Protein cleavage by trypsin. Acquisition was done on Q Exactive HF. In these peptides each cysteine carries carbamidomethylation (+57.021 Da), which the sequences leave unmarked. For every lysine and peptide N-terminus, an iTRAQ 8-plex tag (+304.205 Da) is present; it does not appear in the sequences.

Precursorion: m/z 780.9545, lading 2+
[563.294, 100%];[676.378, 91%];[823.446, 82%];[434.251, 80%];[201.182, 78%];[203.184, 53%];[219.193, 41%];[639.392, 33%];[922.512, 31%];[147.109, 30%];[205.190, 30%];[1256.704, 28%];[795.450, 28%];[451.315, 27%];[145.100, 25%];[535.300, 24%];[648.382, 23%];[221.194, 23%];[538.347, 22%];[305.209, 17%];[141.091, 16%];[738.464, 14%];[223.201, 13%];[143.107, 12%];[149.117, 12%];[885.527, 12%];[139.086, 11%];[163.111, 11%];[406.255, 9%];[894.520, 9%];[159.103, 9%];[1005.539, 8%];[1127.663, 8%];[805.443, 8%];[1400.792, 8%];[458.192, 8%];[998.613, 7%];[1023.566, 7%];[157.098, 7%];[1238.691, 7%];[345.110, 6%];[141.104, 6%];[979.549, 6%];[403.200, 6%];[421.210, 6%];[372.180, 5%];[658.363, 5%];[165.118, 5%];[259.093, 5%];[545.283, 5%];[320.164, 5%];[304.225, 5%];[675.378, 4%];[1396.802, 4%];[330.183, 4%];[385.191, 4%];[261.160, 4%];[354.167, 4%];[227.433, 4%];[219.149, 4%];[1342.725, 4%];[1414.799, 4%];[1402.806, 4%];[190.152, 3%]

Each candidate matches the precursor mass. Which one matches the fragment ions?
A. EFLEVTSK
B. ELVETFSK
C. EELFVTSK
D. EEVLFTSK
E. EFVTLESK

Answer: C, EELFVTSK. In terms of matched b and y ions, the counts are 9 for A, 5 for B, 13 for C, 9 for D and 6 for E.

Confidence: 0.99
What each peak is: y1 = 451.315 | y2 = 538.347 | y3 = 639.392 | y4 = 738.464 | y5 = 885.527 | y6 = 998.613 | y7 = 1127.663 | b1 = 434.251 | b2 = 563.294 | b3 = 676.378 | b4 = 823.446 | b5 = 922.512 | b6 = 1023.566 | b2-H2O = 545.283 | b3-H2O = 658.363 | b4-H2O = 805.443 | b6-H2O = 1005.539 | a1 = 406.255 | a2 = 535.300 | a3 = 648.382 | a4 = 795.450 | a5 = 894.520 | internal LF = 261.160 | tag ion = 305.209